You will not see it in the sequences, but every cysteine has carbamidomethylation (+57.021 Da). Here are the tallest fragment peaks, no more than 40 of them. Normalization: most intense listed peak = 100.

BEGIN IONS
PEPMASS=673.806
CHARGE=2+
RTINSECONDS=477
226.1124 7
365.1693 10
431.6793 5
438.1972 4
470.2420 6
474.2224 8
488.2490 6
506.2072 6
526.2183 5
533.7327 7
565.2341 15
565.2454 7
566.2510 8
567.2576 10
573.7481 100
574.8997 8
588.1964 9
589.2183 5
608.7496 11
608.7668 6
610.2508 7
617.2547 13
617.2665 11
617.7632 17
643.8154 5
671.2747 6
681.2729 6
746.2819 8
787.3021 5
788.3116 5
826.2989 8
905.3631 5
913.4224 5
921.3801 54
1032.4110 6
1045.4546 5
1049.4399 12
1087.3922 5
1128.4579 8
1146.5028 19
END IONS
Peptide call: ISPQSCDAQGQR
How sure: 99%
Modified residues: only the fixed ones | Intensity explained: 58% | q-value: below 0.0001
Matched peaks:
470.2420 y4-H2O
488.2490 y4
565.2341 y10-NH3^2
573.7481 y10^2
608.7496 y11-NH3^2
617.2665 y11^2
617.7632 y11^2 isotope
788.3116 b7
921.3801 y8
1032.4110 y9-NH3
1049.4399 y9
1146.5028 y10

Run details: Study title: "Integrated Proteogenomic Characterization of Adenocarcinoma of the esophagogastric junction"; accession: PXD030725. Sample species: Homo sapiens. Conditions of this sample: material: esophagogastric junction tissue. The digest was prepared with trypsin. MS used: autoflex.